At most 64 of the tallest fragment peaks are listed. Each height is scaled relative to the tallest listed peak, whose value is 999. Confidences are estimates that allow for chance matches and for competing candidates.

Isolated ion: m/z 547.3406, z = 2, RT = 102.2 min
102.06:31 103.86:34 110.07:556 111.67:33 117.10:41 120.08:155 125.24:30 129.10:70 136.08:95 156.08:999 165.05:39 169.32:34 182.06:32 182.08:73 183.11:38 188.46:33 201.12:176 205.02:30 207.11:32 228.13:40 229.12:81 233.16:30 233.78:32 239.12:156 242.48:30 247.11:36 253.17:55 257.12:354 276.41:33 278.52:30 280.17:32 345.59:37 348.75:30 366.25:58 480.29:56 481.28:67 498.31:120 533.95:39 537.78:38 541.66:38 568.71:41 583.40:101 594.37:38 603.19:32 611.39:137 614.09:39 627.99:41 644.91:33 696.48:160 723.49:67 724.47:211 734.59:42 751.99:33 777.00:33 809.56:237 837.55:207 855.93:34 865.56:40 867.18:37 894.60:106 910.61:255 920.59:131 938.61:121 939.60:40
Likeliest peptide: EVLRLILTH, 0.99
Modifications: none; Monoisotopic mass: 1092.6655 Da; Explained intensity: 67%; Bond coverage: 6 of 8; Protein match: TELO2-interacting protein 2 (TTI2, Q6NXR4); Residues: 341-349; Measured neutral mass: 1092.667 Da
Peak annotations: 102.06 [a(1)] | 110.07 [imm. H] | 156.08 [y(1)] | 201.12 [a(2)] | 229.12 [b(2)] | 239.12 [y(2)-H2O] | 257.12 [y(2)] | 480.29 [b(4)-H2O] | 481.28 [b(4)-NH3] | 498.31 [b(4)] | 611.39 [b(5)] | 696.48 [a(6)] | 724.47 [b(6)] | 809.56 [a(7)] | 837.55 [b(7)] | 865.56 [y(7)] | 910.61 [a(8)] | 920.59 [b(8)-H2O] | 938.61 [b(8)]

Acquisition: Source species: Homo sapiens. Conditions of this sample: material: peripheral blood mononuclear cells; clinical group: acute myeloid leukemia; extract: HLA-bound peptides (immunoprecipitation). No enzymatic digestion preceded the measurement of these peptides. Fragmentation type: HCD.